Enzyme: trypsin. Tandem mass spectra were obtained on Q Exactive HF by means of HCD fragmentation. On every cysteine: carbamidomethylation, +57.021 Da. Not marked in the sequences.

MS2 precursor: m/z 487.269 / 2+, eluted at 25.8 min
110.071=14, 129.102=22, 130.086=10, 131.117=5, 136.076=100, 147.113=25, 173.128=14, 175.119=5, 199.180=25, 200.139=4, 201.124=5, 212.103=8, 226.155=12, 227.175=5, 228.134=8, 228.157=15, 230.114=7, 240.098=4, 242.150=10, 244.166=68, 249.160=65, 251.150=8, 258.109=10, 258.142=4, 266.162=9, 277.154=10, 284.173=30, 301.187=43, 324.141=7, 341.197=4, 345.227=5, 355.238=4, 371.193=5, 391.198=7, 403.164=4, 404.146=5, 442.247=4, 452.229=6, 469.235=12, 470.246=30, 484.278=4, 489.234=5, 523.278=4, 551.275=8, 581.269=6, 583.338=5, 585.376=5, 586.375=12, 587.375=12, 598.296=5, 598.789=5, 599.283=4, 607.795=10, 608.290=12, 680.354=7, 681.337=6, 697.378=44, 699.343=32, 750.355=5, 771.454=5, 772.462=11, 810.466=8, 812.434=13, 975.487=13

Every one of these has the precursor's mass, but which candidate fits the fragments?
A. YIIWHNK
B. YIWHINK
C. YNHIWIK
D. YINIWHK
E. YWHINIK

Option D, YINIWHK.

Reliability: high
Interpreted peaks: {"y1": 147.113, "y2": 284.173, "y3": 470.246, "y4": 583.338, "y5": 697.378, "y6": 810.466, "b2": 277.154, "b3": 391.198, "y1-H2O": 129.102, "y1-NH3": 130.086, "y2-H2O": 266.162, "y5-NH3": 680.354, "a2": 249.160, "internal-IN-CO": 200.139, "internal-IN": 228.134, "internal-NIWH": 551.275, "immonium H": 110.071, "immonium Y": 136.076}
Probable co-eluting peptide: ILQEYITQEGHK, charge 3, m/z 486.92; its peaks: b2 227.175, b4 484.278, y5 598.296, y6 699.343, y8 975.487